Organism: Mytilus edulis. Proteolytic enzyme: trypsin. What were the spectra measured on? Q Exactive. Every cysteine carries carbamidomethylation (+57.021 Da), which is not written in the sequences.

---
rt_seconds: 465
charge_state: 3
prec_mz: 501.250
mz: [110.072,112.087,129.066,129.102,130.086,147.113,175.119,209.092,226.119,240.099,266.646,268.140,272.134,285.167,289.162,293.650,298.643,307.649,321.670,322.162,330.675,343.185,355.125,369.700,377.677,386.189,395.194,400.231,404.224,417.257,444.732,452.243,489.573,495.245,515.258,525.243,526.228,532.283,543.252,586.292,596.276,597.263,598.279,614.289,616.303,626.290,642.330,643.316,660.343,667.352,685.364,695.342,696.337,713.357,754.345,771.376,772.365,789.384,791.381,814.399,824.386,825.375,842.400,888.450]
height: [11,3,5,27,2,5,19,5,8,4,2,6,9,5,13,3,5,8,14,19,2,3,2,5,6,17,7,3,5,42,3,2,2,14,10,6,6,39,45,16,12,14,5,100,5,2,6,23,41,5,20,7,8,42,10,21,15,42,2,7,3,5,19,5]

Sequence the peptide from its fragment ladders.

Neutral mass 1500.728 Da (precursor m/z 501.250, 3+).

y ions, from the C-terminus, starting at water plus a proton (19.018):
y1 175.119: +156.101 = R
y2 289.162: +114.043 = N
y3 417.257: +128.095 = K
y4 532.283: +115.026 = D
y5 660.343: +128.060 = Q
y6 789.384: +129.041 = E
y7 888.450: +99.066 = V
Step from the last y ion to MH+: 613.29 = a stretch of undetermined residues

b series, read from the N-terminus, beginning at a proton (1.007):
b2 285.167: +284.160 = a gap, perhaps Q + R
b4 543.252: +258.085 = a mass that would fit E + E
b5 614.289: +71.037 = A
b6 713.357: +99.068 = V
b7 842.400: +129.043 = E

Putting the steps together: [284.160][258.085]AVEQDKNR. This is not a full sequence.

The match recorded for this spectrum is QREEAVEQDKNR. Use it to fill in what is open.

284.160: QR, 284.160 by calculation
258.085: EE, 258.085 by calculation
Its calculated mass is 1500.728 Da, and the precursor gives 1500.728.

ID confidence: 99%
Assignments:
175.119: y1+
289.162: y2+
417.257: y3+
532.283: y4+
266.646: y4++
660.343: y5+
330.675: y5++
789.384: y6+
395.194: y6++
888.450: y7+
444.732: y7++
285.167: b2+
543.252: b4+
614.289: b5+
307.649: b5++
713.357: b6+
842.400: b7+
400.231: y3-NH3+
515.258: y4-NH3+
642.330: y5-H2O+
643.316: y5-NH3+
321.670: y5-H2O++
322.162: y5-NH3++
771.376: y6-H2O+
772.365: y6-NH3+
386.189: y6-H2O++
268.140: b2-NH3+
525.243: b4-H2O+
526.228: b4-NH3+
596.276: b5-H2O+
597.263: b5-NH3+
298.643: b5-H2O++
695.342: b6-H2O+
696.337: b6-NH3+
824.386: b7-H2O+
825.375: b7-NH3+
586.292: a5+
685.364: a6+
495.245: precursor-H2O+++
112.087: R-NH3 immonium